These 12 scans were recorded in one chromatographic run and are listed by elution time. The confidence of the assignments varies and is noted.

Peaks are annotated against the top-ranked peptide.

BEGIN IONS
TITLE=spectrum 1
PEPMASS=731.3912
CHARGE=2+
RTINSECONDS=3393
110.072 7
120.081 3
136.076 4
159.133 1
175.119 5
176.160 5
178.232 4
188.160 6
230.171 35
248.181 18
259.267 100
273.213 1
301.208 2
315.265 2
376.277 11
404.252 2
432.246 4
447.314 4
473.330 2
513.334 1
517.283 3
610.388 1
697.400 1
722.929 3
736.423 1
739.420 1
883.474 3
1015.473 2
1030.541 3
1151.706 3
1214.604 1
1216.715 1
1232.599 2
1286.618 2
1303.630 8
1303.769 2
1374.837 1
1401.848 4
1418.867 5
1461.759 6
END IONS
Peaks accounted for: 376.277 [y1] | 447.314 [y2] | 739.420 [y4] | 883.474 [y6] | 1030.541 [y7] | 432.246 [b1] | 1015.473 [b6] | 404.252 [a1] | 120.081 [immonium F] | 136.076 [immonium Y] | 230.171 [whole tag]
Suggested sequence: [TMT6plex]-W[Oxidation]FGSYEAK[TMT6plex] (confidence 40%)

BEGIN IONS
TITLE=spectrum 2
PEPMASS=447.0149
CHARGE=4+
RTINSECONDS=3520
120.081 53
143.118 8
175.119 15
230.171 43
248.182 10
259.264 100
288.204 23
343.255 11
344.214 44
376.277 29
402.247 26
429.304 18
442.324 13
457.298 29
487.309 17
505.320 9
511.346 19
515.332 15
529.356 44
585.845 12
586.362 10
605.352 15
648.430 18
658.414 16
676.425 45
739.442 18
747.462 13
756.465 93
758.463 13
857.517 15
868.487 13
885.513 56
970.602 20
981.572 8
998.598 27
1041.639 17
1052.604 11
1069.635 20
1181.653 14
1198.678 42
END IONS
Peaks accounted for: 175.119 [y1] | 288.204 [y2] | 402.247 [y3] | 515.332 [y4] | 756.465 [b4] | 885.513 [b5] | 998.598 [b6] | 1069.635 [b7] | 1198.678 [b8] | 739.442 [b4-NH3] | 868.487 [b5-NH3] | 981.572 [b6-NH3] | 1052.604 [b7-NH3] | 1181.653 [b8-NH3] | 857.517 [a5] | 970.602 [a6] | 1041.639 [a7] | 230.171 [whole tag]
Suggested sequence: [TMT6plex]-RRVDELAEALNLR isolated at M+1 (confidence 99%)
PTMs: a TMT 6/10/11-plex tag on the N-terminus
Bonds covered: 9 of 12

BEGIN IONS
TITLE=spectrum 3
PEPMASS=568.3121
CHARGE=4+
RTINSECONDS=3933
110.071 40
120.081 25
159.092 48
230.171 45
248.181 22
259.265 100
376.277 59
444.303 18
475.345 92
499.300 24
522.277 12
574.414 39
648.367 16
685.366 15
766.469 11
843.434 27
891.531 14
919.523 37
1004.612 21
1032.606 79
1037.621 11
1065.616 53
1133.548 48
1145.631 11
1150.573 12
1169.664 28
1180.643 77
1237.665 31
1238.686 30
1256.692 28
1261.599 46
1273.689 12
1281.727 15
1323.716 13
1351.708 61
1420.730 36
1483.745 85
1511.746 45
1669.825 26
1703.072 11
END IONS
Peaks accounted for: 499.300 [y4] | 685.366 [y6] | 843.434 [y8] | 648.367 [b3] | 919.523 [b6] | 1032.606 [b7] | 1169.664 [b8] | 1256.692 [b9] | 1238.686 [b9-H2O] | 891.531 [a6] | 1004.612 [a7] | 110.071 [immonium H] | 120.081 [immonium F] | 230.171 [whole tag]
Suggested sequence: [TMT6plex]-RFDLSALHSAVSAGEPLNR isolated at M+1 (confidence 90%)
PTMs: a TMT 6/10/11-plex tag on the N-terminus
Bonds covered: 8 of 18

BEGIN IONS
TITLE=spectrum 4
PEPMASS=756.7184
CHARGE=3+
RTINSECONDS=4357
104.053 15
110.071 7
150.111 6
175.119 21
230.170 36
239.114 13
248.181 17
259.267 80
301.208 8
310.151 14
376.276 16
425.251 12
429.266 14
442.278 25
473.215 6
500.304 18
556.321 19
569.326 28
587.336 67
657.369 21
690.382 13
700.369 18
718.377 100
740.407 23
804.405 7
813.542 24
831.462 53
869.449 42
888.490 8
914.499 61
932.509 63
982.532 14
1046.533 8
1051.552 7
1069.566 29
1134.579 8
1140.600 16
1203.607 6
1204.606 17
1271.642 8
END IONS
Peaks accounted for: 175.119 [y1] | 442.278 [y4] | 556.321 [y5] | 657.369 [y6] | 804.405 [y7] | 1046.533 [y9] | 1204.606 [y11] | 301.208 [b1] | 429.266 [b2] | 500.304 [b3] | 587.336 [b4] | 718.377 [b5] | 831.462 [b6] | 932.509 [b7] | 1134.579 [b9] | 425.251 [y4-NH3] | 740.407 [y7-CH4SO] | 869.449 [y8-CH4SO] | 982.532 [y9-CH4SO] | 1069.566 [y10-CH4SO] | 1140.600 [y11-CH4SO] | 1271.642 [y12-CH4SO] | 569.326 [b4-H2O] | 700.369 [b5-H2O] | 914.499 [b7-H2O] | 1203.607 [b10-H2O] | 690.382 [a5] | 104.053 [immonium M] | 230.170 [whole tag]
Suggested sequence: [TMT6plex]-AQASMLTMASLEM[Oxidation]TNPAVR isolated at M+1 (confidence 99%)
PTMs: a TMT 6/10/11-plex tag on the N-terminus and oxidation on M13
Bonds covered: 15 of 18

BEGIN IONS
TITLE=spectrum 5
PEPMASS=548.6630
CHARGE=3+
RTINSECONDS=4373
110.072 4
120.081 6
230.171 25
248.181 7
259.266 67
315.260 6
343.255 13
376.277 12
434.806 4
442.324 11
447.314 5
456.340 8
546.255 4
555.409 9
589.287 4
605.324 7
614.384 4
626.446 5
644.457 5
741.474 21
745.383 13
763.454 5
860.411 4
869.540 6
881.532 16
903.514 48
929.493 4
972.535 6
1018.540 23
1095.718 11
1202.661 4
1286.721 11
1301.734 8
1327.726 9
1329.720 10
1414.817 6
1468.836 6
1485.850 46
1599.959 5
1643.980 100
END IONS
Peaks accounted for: 376.277 [y1] | 447.314 [y2] | 881.532 [y6] | 1018.540 [y7] | 1202.661 [y9] | 1301.734 [y10] | 343.255 [b1] | 442.324 [b2] | 555.409 [b3] | 626.446 [b4] | 763.454 [b5] | 315.260 [a1] | 1643.980 [precursor] | 230.171 [whole tag]
Suggested sequence: [TMT6plex]-LVLADGITYAK[TMT6plex] + a sodium ion in place of a proton (+21.982 Da) (site open) (confidence 90%)

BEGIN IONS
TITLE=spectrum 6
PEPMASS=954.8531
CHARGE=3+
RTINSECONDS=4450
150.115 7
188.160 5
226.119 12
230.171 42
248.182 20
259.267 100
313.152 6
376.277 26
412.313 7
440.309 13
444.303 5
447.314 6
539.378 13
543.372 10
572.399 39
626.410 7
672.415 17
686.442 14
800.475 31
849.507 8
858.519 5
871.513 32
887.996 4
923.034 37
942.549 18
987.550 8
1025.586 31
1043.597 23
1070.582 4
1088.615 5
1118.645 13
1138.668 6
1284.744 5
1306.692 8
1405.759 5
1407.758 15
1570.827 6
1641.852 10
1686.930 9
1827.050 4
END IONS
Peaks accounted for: 376.277 [y1] | 572.399 [y3] | 686.442 [y4] | 849.507 [y5] | 1118.645 [y8] | 444.303 [b2] | 543.372 [b3] | 672.415 [b4] | 800.475 [b5] | 871.513 [b6] | 942.549 [b7] | 1043.597 [b8] | 1284.744 [b11] | 1025.586 [b8-H2O] | 1138.668 [b9-H2O] | 226.119 [int. PQ] | 313.152 [int. PQS] | 230.171 [whole tag]
Suggested sequence: [TMT6plex]-LTVEQAATLAGM[Oxidation]PQSPTAYNPVK[TMT6plex] isolated at M+1 (confidence 95%)
PTMs: a TMT 6/10/11-plex tag on the N-terminus, oxidation on M12 and a TMT 6/10/11-plex tag on K23
Bonds covered: 13 of 22

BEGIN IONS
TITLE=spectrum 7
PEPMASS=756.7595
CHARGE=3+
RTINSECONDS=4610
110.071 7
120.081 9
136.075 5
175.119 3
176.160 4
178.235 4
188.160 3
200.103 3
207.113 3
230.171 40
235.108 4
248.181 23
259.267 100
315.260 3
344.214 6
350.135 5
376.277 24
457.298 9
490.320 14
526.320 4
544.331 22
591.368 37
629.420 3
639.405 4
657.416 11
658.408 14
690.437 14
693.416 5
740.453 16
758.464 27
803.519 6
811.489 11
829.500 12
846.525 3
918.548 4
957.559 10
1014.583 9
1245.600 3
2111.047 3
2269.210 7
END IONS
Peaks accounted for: 376.277 [y1] | 490.320 [y2] | 591.368 [y3] | 690.437 [y4] | 803.519 [y5] | 918.548 [y6] | 344.214 [b1] | 457.298 [b2] | 544.331 [b3] | 657.416 [b4] | 758.464 [b5] | 829.500 [b6] | 957.559 [b7] | 1014.583 [b8] | 526.320 [b3-H2O] | 639.405 [b4-H2O] | 740.453 [b5-H2O] | 811.489 [b6-H2O] | 629.420 [a4] | 200.103 [int. AQ] | 207.113 [int. SF-CO] | 235.108 [int. SF] | 350.135 [int. SFD] | 120.081 [immonium F] | 230.171 [whole tag]
Suggested sequence: [TMT6plex]-NISITAQGTSFDLVTNK[TMT6plex] isolated at M+1 (confidence 99%)
PTMs: a TMT 6/10/11-plex tag on the N-terminus and a TMT 6/10/11-plex tag on K17
Bonds covered: 14 of 16

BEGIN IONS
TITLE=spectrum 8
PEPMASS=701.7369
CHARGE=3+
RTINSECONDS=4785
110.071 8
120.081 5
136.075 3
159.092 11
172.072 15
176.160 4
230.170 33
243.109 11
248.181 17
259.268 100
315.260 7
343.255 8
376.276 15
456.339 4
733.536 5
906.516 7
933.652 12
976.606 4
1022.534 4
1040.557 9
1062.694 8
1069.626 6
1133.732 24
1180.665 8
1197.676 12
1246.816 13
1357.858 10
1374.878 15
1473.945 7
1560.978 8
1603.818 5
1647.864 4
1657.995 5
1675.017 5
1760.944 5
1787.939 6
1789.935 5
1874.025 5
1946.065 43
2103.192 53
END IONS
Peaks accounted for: none
Suggested sequence: none found

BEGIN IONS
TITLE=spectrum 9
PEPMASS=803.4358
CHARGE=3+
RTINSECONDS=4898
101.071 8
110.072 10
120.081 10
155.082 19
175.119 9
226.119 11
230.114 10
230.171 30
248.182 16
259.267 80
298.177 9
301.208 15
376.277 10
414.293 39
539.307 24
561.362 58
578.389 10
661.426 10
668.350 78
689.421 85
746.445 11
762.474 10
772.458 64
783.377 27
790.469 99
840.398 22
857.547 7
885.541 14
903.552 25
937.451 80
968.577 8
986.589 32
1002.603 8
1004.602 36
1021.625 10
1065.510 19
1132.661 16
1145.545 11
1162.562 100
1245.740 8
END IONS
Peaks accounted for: 175.119 [y1] | 539.307 [y4] | 668.350 [y5] | 783.377 [y6] | 840.398 [y7] | 937.451 [y8] | 1065.510 [y10] | 1162.562 [y11] | 301.208 [b1] | 414.293 [b2] | 561.362 [b3] | 689.421 [b4] | 790.469 [b5] | 903.552 [b6] | 1004.602 [b7] | 1132.661 [b8] | 1245.740 [b9] | 1145.545 [y11-NH3] | 772.458 [b5-H2O] | 885.541 [b6-H2O] | 986.589 [b7-H2O] | 661.426 [a4] | 762.474 [a5] | 155.082 [int. PG] | 226.119 [int. PGA] | 230.114 [int. QT] | 101.071 [immonium Q] | 110.072 [immonium H] | 120.081 [immonium F] | 230.171 [whole tag]
Suggested sequence: [TMT6plex]-ALFQTLTQLPGAPGN[Deamidated]EHQVR isolated at M+1 (confidence 90%)
PTMs: a TMT 6/10/11-plex tag on the N-terminus and deamidation on N15
Bonds covered: 16 of 19

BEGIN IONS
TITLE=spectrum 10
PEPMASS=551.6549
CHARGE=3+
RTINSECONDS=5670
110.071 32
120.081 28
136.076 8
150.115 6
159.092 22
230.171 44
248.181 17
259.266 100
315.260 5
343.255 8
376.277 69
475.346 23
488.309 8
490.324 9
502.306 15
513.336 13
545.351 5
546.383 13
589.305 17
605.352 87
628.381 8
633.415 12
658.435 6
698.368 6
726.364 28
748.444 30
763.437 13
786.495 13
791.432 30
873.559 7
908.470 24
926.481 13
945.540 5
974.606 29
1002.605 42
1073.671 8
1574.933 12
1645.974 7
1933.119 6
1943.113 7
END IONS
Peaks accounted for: 376.277 [y1] | 475.346 [y2] | 546.383 [y3] | 633.415 [y4] | 748.444 [y5] | 343.255 [b1] | 490.324 [b2] | 605.352 [b3] | 791.432 [b4] | 315.260 [a1] | 763.437 [a4] | 120.081 [immonium F] | 159.092 [immonium W] | 230.171 [whole tag]
Suggested sequence: [TMT6plex]-LFDWIDSAVK[TMT6plex] isolated at M+1 (confidence 99%)
PTMs: a TMT 6/10/11-plex tag on the N-terminus and a TMT 6/10/11-plex tag on K10
Bonds covered: 9 of 9

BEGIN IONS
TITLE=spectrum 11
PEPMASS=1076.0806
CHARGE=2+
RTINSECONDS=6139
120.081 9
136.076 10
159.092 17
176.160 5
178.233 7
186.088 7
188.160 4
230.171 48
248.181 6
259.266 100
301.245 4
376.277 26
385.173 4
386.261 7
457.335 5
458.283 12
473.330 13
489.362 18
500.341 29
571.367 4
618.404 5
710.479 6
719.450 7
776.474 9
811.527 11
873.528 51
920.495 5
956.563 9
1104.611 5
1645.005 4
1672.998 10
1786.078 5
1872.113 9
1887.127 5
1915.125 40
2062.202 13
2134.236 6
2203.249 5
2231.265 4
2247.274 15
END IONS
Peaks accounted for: 376.277 [y1] | 473.330 [y2] | 458.283 [b2] | 571.367 [b3] | 920.495 [b6] | 120.081 [immonium F] | 136.076 [immonium Y] | 230.171 [whole tag]
Suggested sequence: [TMT6plex]-IDLFSDM[Oxidation]VYVFTPK[TMT6plex] isolated at M+2 (confidence 55%)

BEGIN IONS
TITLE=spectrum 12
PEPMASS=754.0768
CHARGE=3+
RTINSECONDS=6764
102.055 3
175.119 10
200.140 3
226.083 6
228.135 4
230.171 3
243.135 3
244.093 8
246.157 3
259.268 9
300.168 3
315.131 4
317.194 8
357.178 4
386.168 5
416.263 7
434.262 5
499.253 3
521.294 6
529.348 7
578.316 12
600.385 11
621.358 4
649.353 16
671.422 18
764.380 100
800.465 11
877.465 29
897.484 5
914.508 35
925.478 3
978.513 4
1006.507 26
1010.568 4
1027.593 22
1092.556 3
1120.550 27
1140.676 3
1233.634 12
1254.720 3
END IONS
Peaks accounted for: 175.119 [y1] | 246.157 [y2] | 317.194 [y3] | 416.263 [y4] | 529.348 [y5] | 600.385 [y6] | 671.422 [y7] | 800.465 [y8] | 914.508 [y9] | 1027.593 [y10] | 1140.676 [y11] | 1254.720 [y12] | 434.262 [b2] | 521.294 [b3] | 578.316 [b4] | 649.353 [b5] | 764.380 [b6] | 877.465 [b7] | 1006.507 [b8] | 1120.550 [b9] | 1233.634 [b10] | 300.168 [y3-NH3] | 897.484 [y9-NH3] | 1010.568 [y10-NH3] | 978.513 [y19-H2O 2+] | 621.358 [a5] | 1092.556 [a9] | 200.140 [int. NL-CO] | 226.083 [int. EN-H2O] | 228.135 [int. NL] | 243.135 [int. LE] | 244.093 [int. EN] | 315.131 [int. NEA] | 357.178 [int. LEN] | 386.168 [int. NEAA] | 102.055 [immonium E] | 230.171 [whole tag]
Suggested sequence: [TMT6plex]-GFSGADLENLLNEAALVAAR (confidence 99%)
PTMs: a TMT 6/10/11-plex tag on the N-terminus
Bonds covered: 18 of 19

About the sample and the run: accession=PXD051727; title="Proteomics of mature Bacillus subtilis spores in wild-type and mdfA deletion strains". The sample was sourced from Bacillus subtilis PY79. Sample conditions: strain: PY79; material: mature spores; extract: high pH reversed-phase peptide fraction; fraction: 6. Protease used: trypsin. Which instrument? Orbitrap Fusion.